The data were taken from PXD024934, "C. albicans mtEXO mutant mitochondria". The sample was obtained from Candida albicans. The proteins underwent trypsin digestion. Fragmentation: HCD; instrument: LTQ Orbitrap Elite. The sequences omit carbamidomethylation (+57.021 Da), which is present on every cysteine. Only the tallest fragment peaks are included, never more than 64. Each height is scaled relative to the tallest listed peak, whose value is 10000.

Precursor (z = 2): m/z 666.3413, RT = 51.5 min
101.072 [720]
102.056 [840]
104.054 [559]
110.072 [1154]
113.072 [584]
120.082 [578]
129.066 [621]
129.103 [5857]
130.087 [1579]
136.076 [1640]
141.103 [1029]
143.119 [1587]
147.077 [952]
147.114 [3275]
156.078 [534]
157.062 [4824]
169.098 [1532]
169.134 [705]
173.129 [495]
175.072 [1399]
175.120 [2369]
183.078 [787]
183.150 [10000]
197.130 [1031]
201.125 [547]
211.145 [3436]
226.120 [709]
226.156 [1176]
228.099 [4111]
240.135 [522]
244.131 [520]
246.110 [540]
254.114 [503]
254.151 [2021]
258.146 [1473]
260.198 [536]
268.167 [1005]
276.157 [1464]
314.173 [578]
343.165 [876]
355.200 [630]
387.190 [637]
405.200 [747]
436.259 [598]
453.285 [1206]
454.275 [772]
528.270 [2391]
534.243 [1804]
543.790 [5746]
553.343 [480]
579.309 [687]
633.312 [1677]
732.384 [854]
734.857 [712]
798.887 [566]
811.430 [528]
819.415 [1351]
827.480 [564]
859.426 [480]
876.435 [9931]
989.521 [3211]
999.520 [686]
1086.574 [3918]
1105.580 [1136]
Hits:
- SSAPIGSVVEEEK - almost certain
Intensity explained: 72% | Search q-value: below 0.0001 | Precursor neutral mass: 1330.668 Da | Order not fixed by the main ion series: none
Labelled peaks: 147.11 = y1; 276.16 = y2; 405.20 = y3; 534.24 = y4; 633.31 = y5; 732.38 = y6; 819.42 = y7; 876.44 = y8; 989.52 = y9; 1086.57 = y10; 543.79 = y10++; 579.31 = y11++; 175.07 = b2; 246.11 = b3; 343.17 = b4; 129.10 = y1-H2O; 130.09 = y1-NH3; 258.15 = y2-H2O; 387.19 = y3-H2O; 157.06 = b2-H2O; 228.10 = b3-H2O; 147.08 = a2; 141.10 = int AP-CO; 169.10 = int AP; 183.15 = int PI-CO; 211.15 = int PI; 226.12 = int GSV-H2O; 244.13 = int GSV; 268.17 = int PIG; 355.20 = int PIGS; 102.06 = Imm-E